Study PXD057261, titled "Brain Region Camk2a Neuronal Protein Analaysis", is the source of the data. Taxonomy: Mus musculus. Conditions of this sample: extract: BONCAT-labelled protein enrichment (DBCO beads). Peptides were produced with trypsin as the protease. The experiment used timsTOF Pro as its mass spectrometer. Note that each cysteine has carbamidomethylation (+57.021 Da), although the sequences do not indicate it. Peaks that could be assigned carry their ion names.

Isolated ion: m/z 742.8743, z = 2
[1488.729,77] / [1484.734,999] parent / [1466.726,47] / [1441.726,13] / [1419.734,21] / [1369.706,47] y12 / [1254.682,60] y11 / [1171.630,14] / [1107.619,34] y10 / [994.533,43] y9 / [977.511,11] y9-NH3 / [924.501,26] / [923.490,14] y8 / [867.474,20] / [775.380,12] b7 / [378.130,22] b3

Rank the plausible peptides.
DDFIAGRPTTTYK - firm, 99%